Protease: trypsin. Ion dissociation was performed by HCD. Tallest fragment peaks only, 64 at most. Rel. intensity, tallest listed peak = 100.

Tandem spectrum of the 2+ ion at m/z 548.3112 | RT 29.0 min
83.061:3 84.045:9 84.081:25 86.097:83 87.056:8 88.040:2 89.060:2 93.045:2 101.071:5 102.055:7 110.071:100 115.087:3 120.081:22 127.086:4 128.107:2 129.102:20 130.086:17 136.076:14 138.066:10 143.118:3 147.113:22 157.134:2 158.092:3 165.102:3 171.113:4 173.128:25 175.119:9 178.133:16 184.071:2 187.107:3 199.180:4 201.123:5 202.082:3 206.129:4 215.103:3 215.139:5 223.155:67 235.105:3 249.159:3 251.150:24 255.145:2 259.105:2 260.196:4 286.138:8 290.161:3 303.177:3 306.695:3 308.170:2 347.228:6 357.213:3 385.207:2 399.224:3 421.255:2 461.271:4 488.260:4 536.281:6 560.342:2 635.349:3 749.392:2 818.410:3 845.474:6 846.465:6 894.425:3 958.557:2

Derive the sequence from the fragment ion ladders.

The precursor appears at m/z 548.3112 with charge 2+; its neutral mass is 1094.608 Da.

y ions: C-terminus first, starting mass water plus a proton (19.018):
y1 147.113: +128.095 = K
y2 260.196: +113.083 = L/I
y3 347.228: +87.032 = S
y4 461.271: +114.043 = N
y5 560.342: +99.071 = V
y 845.474: +285.132 = a gap (could be E + R, or V + W, in either order)
y 958.557: +113.083 = L/I
Beyond the last y ion, up to the whole peptide (MH+): 137.06 = H

b ladder from the N-terminus, baseline proton = 1.007:
b2 251.150: +250.143 = a gap (could be H + L/I, in either order)
b3 308.170: +57.020 = G
b4 421.255: +113.085 = L/I
b5 536.281: +115.026 = D
b6 635.349: +99.068 = V
b7 749.392: +114.043 = N
What is left from the last b ion to MH+ less water: 328.21 = an open gap

For the matched peptide, HIGIDVNSIK, the calculated mass is 1094.608 Da. The ladders do not distinguish L from I.

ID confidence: 99%
What each peak is:
| m/z | ion |
|---|---|
| 84.081 | K-NH3 immonium |
| 86.097 | L/I immonium |
| 87.056 | N immonium |
| 88.040 | D immonium |
| 110.071 | H immonium |
| 129.102 | y1-H2O |
| 130.086 | y1-NH3 |
| 143.118 | internal IG-CO |
| 147.113 | y1 |
| 171.113 | internal IG |
| 173.128 | internal SI-CO |
| 184.071 | internal NS-H2O |
| 187.107 | internal DV-CO |
| 201.123 | internal SI |
| 202.082 | internal NS |
| 215.103 | internal DV |
| 223.155 | a2 |
| 251.150 | b2 |
| 260.196 | y2 |
| 286.138 | internal GID |
| 290.161 | b3-H2O |
| 308.170 | b3 |
| 347.228 | y3 |
| 385.207 | internal GIDV |
| 399.224 | internal IGID |
| 421.255 | b4 |
| 461.271 | y4 |
| 536.281 | b5 |
| 560.342 | y5 |
| 635.349 | b6 |
| 749.392 | b7 |
| 818.410 | b8-H2O |
| 845.474 | y8 |
| 958.557 | y9 |